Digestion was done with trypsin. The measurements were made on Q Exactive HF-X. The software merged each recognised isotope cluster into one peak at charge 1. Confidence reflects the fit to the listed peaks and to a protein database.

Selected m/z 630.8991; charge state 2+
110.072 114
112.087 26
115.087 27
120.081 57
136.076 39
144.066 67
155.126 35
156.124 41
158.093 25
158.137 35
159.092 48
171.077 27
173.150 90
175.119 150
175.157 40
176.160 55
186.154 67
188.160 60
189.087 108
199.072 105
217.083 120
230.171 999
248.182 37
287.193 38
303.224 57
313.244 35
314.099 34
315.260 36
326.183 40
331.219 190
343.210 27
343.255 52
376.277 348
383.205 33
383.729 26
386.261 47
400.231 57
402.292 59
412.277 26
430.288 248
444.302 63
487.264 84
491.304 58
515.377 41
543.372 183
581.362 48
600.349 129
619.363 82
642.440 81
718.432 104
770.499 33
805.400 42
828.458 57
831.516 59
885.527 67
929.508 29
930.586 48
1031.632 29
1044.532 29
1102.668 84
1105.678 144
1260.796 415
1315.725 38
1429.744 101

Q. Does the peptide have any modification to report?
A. Yes, report a TMT 6/10/11-plex tag on the N-terminus and a TMT 6/10/11-plex tag on K7.

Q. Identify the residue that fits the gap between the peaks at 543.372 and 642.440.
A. The spacing comes out at 99.068. That corresponds to valine (V), residue mass 99.068.

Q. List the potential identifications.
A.
* (+229.16)-TVIVQDK(+229.16)	99%

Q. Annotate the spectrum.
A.
cleaved tag	230.171
a1	303.224
b1	331.219
y1	376.277
a2	402.292
b2-H2O	412.277
b2	430.288
y2	491.304
a3	515.377
b3	543.372
y3	619.363
b4	642.440
y4	718.432
b5	770.499
y5	831.516
b6	885.527
y6	930.586
prec	1260.796

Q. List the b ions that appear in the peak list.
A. b1, b2, b3, b4, b5 and b6.